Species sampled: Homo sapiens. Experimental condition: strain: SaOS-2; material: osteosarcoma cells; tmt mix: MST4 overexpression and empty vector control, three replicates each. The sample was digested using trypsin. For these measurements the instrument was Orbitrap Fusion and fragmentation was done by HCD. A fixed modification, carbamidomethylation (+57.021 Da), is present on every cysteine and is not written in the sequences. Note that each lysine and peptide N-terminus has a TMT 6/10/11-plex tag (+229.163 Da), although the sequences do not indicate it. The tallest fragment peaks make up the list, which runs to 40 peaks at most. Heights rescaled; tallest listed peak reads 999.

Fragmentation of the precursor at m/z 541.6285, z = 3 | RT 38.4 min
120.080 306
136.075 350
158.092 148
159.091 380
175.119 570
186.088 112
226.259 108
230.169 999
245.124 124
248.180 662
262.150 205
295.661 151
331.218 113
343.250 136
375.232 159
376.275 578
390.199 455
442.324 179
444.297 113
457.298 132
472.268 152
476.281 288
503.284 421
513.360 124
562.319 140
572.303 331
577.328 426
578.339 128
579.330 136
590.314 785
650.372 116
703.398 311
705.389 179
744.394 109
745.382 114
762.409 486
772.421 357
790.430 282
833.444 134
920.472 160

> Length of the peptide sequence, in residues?
A total of 13 residues.

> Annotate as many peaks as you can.
y1+ at 175.119 | y2+ at 262.150 | y3+ at 375.232 | y4+ at 476.281 | y5+ at 577.328 | y6+ at 705.389 | y7+ at 762.409 | y8+ at 833.444 | y9+ at 920.472 | b1+ at 390.199 | b2+ at 503.284 | b3+ at 590.314 | b4+ at 703.398 | b5+ at 790.430 | y1-NH3+ at 158.092 | y2-NH3+ at 245.124 | y7-H2O+ at 744.394 | y7-NH3+ at 745.382 | b3-H2O+ at 572.303 | b5-H2O+ at 772.421 | a3+ at 562.319 | int(GQ) at 186.088 | intact tag at 230.169

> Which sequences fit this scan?
CLSLSAGQTTLSR - 99%

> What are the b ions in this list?
b1, b2, b3, b4 and b5.

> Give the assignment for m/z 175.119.
mz=175.119; ion=y1+; description=the last residue (R), charge 1+

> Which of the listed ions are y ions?
y1, y2, y3, y4, y5, y6, y7, y8 and y9.